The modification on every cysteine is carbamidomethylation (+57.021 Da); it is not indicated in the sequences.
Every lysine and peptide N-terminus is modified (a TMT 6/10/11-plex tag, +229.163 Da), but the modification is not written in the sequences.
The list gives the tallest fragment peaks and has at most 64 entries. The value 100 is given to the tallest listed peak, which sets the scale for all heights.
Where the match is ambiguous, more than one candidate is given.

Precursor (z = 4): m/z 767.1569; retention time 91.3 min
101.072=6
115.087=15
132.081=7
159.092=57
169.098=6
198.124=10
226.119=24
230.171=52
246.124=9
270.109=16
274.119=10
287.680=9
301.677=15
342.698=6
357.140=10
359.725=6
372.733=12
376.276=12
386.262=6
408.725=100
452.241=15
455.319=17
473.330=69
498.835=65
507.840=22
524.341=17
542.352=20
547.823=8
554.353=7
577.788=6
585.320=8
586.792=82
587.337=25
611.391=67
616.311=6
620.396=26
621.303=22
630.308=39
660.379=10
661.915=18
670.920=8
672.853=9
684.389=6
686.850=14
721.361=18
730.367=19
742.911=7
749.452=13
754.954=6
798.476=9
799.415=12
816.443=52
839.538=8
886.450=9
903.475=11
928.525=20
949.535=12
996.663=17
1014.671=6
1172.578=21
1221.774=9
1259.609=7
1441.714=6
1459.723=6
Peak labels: {"101.072": "imm. Q", "159.092": "imm. W", "198.124": "PQ-28 internal", "226.119": "PQ internal", "230.171": "intact tag", "246.124": "SW-28 internal", "270.109": "PGD internal", "274.119": "SW internal", "301.677": "b_3^2+", "342.698": "b_4-17^2+", "357.140": "DSPG internal", "376.276": "y_1", "408.725": "b_5^2+", "452.241": "b_6^2+", "455.319": "y_2-18", "473.330": "y_2", "498.835": "y_5-98^2+", "542.352": "y_3-98", "547.823": "y_5^2+", "577.788": "b_9-18^2+", "585.320": "b_3-17", "586.792": "b_9^2+", "611.391": "y_7-98^2+", "621.303": "b_10-18^2+", "630.308": "b_10^2+", "660.379": "y_7^2+", "661.915": "y_8-98^2+", "684.389": "b_4-17", "686.850": "b_11^2+", "721.361": "b_12-18^2+", "730.367": "b_12^2+", "754.954": "y_9-98^2+", "798.476": "y_10-98^2+", "799.415": "b_5-17", "816.443": "b_5", "886.450": "b_6-17", "903.475": "b_6", "996.663": "y_5-98", "1172.578": "b_9", "1221.774": "y_7-98", "1259.609": "b_10", "1441.714": "b_12-18", "1459.723": "b_12"}
Putative peptide: RSEVDSPGDSLSWTPQPKS(+79.97)PK
Est. probability: 99%
Modified residues: phosphorylation on S19 | Calculated monoisotopic mass: 3064.5839 Da | Share of listed intensity explained: 80% | Bond coverage: 11 of 20 | Order not shown by the fragments: R1-E3, V4-D5, P7-D9, W13-T14, P15-Q16, P17-S19

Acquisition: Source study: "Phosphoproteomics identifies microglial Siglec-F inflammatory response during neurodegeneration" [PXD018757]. Origin (species): Mus musculus. Sample conditions: method: TMT labelled, phosphopeptide enrichment, LC-MS/MS. The digest was prepared with trypsin. Fragmented using HCD.